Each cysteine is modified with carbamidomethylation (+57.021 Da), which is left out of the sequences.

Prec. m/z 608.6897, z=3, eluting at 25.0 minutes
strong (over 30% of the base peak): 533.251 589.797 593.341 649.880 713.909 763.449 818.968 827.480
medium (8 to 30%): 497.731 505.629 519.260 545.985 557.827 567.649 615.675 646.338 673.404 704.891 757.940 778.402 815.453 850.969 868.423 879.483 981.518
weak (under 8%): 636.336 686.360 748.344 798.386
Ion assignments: y10++ = 557.827 | y11++ = 593.341 | y12++ = 649.880 | y6 = 673.404 | y13++ = 713.909 | y14++ = 763.449 | y15-NH3++ = 818.968 | y15++ = 827.480
ID: GIQVQIAGRIDGKEIAR (0.90)
Molecular formula: C78H138N26O24 | Precursor error: +5.2 ppm | Cleavages seen: 7 of 16 | From protein: Small ribosomal subunit protein uS3c (rps3, P56798) | Position in protein: 159-175 | Measured neutral mass: 1823.047 Da | Order not fixed by the main ion series: G1-I2, G8-D11, G12-R17

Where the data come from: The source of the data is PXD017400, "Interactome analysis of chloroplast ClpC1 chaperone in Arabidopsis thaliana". Sampled organism(s): Arabidopsis thaliana. Sample conditions: material: rosette leaf, StrepTactin affinity eluate. Digestion of the proteins employed trypsin. The instrument was Q Exactive.